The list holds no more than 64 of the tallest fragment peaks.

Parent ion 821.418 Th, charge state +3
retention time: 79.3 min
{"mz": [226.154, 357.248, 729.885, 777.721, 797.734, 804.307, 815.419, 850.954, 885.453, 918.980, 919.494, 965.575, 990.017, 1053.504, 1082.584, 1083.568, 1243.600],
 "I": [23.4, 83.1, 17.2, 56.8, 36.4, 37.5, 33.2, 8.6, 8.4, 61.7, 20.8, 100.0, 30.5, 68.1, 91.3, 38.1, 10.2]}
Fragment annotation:
m/z 357.25: y3 +PKL
m/z 1082.58: y9
m/z 729.89: y13++
m/z 918.98: y17++
m/z 990.02: y19++ +AA
m/z 797.73: y23+++
m/z 1243.60: b14
m/z 1053.50: b21++
m/z 815.42: precursor-H2O+++
m/z 226.15: internal PK
Candidates, best first:
* APEGEAAHAVAPAAHPVRDEEPKL - 90%
Modified residues: none | Theoretical neutral mass: 2461.2350 Da | Bond coverage: 7 of 23 | Neutral mass: 2461.232 Da | Residues whose order the peaks leave open: P2-E5, H8-A11, P12-A14, P16-E21, P22-L24

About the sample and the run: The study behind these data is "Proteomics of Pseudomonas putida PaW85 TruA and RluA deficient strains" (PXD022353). The sample was sourced from Pseudomonas putida KT2440. Sample details: strain: PaW85 (KT2440 isogenic); material: whole cells; genotype: wild type; medium: M9 glucose + casamino acids; time: mid-log phase. Proteolysis was carried out with trypsin. Which instrument? LTQ Orbitrap XL.